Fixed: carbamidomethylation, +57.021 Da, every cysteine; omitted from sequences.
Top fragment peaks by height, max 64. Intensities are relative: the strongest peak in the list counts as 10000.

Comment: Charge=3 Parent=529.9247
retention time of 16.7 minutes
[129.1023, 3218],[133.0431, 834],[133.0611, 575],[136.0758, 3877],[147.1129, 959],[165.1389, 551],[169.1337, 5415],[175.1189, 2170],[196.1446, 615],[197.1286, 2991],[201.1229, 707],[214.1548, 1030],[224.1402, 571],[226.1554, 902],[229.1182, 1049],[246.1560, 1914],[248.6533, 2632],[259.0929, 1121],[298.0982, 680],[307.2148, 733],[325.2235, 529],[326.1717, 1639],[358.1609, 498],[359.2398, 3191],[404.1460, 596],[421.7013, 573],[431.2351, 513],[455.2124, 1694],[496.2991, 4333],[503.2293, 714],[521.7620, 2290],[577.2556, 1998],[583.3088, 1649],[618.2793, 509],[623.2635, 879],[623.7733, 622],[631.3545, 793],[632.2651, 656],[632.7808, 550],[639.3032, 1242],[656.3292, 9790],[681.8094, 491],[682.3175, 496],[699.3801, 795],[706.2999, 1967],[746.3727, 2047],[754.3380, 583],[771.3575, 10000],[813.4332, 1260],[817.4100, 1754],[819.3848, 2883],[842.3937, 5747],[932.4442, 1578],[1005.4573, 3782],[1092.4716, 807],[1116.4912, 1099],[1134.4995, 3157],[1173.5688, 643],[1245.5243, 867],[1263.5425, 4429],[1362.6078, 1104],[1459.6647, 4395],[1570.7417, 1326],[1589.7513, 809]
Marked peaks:
mz,ion
175.1189,y1
246.1560,y2
359.2398,y3
496.2991,y4
248.6533,y4(2+)
656.3292,y5
771.3575,y6
842.3937,y7
421.7013,y7(2+)
1005.4573,y8
503.2293,y8(2+)
1134.4995,y9
1263.5425,y10
1362.6078,y11
681.8094,y11(2+)
1459.6647,y12
226.1554,b2
325.2235,b3
583.3088,b5
746.3727,b6
817.4100,b7
932.4442,b8
1092.4716,b9
639.3032,y5-NH3
1116.4912,y9-H2O
1245.5243,y10-H2O
623.2635,y10-H2O(2+)
307.2148,b3-H2O
169.1337,int(PV-CO)
197.1286,int(PV)
201.1229,int(VE-CO)
229.1182,int(VE)
259.0929,int(EE)
298.0982,int(CH)
326.1717,int(PVE)
358.1609,int(VEE)
455.2124,int(PVEE)
618.2793,int(PVEEY)
133.0431,Imm-C(cam)
136.0758,Imm-Y
682.3175,y11(2+) M+1
First choice: KPVEEYAN(+0.98)CHLAR
Est. probability: 99%
Mods: deamidation on N8
Elemental formula: C68H106N20O22S
Backbone bonds with an ion: 12 of 12
Protein match: Serotransferrin (TF, P02787)
Protein positions: 588-600
Taxon: Homo sapiens
Measured neutral mass: 1586.752 Da
Stretches of unproven order: none

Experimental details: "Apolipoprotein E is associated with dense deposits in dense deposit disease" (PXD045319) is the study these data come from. Species sampled: Homo sapiens. Conditions of this sample: material: laser-microdissected glomeruli (FFPE kidney biopsy). Enzyme: trypsin.